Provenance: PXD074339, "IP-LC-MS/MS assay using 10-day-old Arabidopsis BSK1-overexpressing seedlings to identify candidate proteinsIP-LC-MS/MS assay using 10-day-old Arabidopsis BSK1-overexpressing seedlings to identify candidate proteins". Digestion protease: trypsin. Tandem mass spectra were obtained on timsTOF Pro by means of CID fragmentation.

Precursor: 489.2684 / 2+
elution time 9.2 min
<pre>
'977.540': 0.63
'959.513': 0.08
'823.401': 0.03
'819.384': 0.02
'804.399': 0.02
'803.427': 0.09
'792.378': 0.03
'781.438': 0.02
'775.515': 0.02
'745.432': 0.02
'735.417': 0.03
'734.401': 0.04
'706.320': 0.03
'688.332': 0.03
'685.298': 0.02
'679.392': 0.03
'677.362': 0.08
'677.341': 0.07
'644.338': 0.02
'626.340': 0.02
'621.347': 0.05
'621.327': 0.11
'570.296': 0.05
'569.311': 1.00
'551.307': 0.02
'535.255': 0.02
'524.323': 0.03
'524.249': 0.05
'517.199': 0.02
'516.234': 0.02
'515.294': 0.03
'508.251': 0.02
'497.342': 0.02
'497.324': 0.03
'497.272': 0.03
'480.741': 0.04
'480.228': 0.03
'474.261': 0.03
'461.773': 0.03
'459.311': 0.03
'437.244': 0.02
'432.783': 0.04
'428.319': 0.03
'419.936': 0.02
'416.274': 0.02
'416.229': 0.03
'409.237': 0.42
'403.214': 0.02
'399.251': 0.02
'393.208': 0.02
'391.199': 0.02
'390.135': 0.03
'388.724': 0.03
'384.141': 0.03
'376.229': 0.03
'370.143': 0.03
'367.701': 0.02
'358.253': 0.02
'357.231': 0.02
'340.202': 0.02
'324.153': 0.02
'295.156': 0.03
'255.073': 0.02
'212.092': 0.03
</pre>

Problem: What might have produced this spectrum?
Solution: {"SRIPDPHR": "highly likely"}

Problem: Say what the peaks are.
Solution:
295.16 y2-17
340.20 b3-17
357.23 b3
367.70 y6(2+)
393.21 b7-18(2+)
409.24 y3
437.24 b4-17
551.31 b5-18
569.31 b5
621.33 y5
734.40 y6
803.43 b7
977.54 p

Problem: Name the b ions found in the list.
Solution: b3, b5 and b7.

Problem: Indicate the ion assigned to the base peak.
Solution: Peak m/z 569.311 -> b5: the first 5 residues (SRIPD), charge 1+.